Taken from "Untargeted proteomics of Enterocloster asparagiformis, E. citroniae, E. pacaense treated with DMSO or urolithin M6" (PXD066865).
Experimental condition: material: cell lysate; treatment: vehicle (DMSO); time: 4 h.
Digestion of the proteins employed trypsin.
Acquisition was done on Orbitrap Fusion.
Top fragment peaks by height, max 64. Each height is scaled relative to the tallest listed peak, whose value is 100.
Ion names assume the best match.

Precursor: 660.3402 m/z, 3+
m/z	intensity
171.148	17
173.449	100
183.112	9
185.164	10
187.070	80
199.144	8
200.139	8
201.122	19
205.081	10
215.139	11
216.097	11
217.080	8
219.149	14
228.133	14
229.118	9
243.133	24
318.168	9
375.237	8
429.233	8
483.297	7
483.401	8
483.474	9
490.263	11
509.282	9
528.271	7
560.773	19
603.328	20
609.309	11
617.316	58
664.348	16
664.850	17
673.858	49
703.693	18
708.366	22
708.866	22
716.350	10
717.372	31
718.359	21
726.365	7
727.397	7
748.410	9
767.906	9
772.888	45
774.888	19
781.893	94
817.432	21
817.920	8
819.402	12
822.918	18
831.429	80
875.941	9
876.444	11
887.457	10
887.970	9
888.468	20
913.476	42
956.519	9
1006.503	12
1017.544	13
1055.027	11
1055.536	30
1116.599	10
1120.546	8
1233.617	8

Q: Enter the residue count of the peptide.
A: 17 residues in total.

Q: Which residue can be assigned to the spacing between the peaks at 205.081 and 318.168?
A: Measured gap 113.087 versus residue mass 113.084: a match to leucine or isoleucine (L/I).

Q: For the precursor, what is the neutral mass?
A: 1977.999 Da, obtained as 3 × (m/z − 1.00728).

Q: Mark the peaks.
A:
ion	m/z
int. LS-H2O	183.11
y(2)-H2O	187.07
int. QV-CO	200.14
int. LS	201.12
y(2)	205.08
int. LE-CO	215.14
int. SE	217.08
int. QV	228.13
int. EV	229.12
int. LE	243.13
y(3)	318.17
int. LSEV	429.23
int. VYNI	490.26
y(5)-H2O	528.27
b(9)++	560.77
b(10)++	617.32
b(11)-H2O++	664.85
b(11)++	673.86
b(12)-H2O++	708.37
b(12)-NH3++	708.87
b(12)++	717.37
b(13)-H2O++	772.89
b(13)++	781.89
b(14)-NH3++	822.92
b(14)++	831.43
b(15)++	887.97
b(8)	1006.50
b(9)	1120.55
b(10)	1233.62

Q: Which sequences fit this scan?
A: KSDREQVYNILSEVLEG
Reliability: 99%
Competing matches: none

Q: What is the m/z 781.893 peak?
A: The signal at m/z 781.893 corresponds to b(13)++, namely the first 13 residues (KSDREQVYNILSE), charge 2+.

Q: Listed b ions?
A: b8, b9, b10, b11, b12, b13, b14 and b15.

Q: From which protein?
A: Fructose PTS transporter subunit IIA (WMQ36_17030, A0ABV1DA88, Enterocloster hominis), residues 133 to 149.

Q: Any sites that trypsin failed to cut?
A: Yes, 2: after K1 and R4.